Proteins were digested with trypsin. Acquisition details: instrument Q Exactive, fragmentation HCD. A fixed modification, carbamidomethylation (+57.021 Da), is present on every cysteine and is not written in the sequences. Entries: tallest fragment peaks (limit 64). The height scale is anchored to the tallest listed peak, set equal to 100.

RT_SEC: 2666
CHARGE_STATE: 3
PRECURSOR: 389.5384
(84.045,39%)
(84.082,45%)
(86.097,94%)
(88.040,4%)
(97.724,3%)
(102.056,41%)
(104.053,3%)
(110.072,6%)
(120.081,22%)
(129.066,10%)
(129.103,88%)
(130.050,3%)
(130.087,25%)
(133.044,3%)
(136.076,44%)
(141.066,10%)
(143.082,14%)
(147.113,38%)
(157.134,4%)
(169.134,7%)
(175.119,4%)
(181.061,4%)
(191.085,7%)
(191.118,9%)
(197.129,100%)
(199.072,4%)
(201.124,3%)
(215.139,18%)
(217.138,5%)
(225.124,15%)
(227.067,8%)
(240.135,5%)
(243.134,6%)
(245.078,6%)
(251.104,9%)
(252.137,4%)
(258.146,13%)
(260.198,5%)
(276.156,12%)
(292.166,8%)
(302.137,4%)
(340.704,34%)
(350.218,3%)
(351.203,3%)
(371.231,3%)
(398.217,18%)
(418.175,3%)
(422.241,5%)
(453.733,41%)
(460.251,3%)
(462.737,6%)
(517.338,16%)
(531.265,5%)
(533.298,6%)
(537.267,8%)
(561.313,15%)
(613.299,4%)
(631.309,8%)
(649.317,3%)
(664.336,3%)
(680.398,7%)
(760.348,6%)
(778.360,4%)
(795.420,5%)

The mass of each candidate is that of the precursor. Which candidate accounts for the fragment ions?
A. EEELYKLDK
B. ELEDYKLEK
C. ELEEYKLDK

Candidate B. Count the b and y ions that match: 1 for A, 10 for B and 5 for C.

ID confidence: almost certain, 99%
Fragment ions: 84.045 (immonium E-H2O), 84.082 (immonium K-NH3), 86.097 (immonium L/I), 88.040 (immonium D), 102.056 (a1), 129.103 (y1-H2O), 130.087 (y1-NH3), 136.076 (immonium Y), 147.113 (y1), 215.139 (a2), 225.124 (b2-H2O), 227.067 (internal ED-H2O), 243.134 (b2), 245.078 (internal ED), 258.146 (y2-H2O), 276.156 (y2), 292.166 (internal YK), 340.704 (y5++), 371.231 (y3-H2O), 398.217 (y6++), 453.733 (y7-H2O++), 462.737 (y7++), 517.338 (y4), 680.398 (y5), 760.348 (b6-H2O), 778.360 (b6), 795.420 (y6)